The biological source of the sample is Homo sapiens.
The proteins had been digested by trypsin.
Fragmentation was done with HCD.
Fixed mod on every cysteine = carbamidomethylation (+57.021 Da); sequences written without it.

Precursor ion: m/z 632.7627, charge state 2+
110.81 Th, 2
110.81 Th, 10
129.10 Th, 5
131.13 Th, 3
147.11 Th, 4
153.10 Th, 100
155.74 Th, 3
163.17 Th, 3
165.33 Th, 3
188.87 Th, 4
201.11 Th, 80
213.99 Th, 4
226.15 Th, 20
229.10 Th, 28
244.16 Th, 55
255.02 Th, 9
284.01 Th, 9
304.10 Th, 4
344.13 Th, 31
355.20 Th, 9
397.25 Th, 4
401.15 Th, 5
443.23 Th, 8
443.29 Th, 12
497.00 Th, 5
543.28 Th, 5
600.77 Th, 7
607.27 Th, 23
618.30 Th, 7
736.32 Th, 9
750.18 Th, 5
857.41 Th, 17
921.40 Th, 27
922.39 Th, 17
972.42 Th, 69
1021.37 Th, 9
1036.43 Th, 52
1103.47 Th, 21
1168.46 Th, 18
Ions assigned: 129.10 = y1-H2O | 147.11 = y1 | 201.11 = a2 | 226.15 = y2-H2O | 229.10 = b2 | 244.16 = y2 | 304.10 = int. MDG | 344.13 = b3 | 355.20 = y3-H2O | 401.15 = b4 | 543.28 = y5-CH4SO | 600.77 = precursor-CH4SO++ | 607.27 = y5 | 736.32 = y6 | 921.40 = y8 | 972.42 = y9-CH4SO | 1021.37 = b9 | 1036.43 = y9 | 1103.47 = y10-CH4SO
Interpretation: PMDGQESM[Oxidation]EPK (0.99)
PTMs: oxidation on M8
Precursor error: -0.2 ppm
Explained intensity: 66%
Cleavages seen: 7 of 10
Protein: AF4/FMR2 family member 4 (AFF4, Q9UHB7)
Residues: 259-269
Measured neutral mass: 1263.511 Da
Stretches of unproven order: P1-M2, S7-E9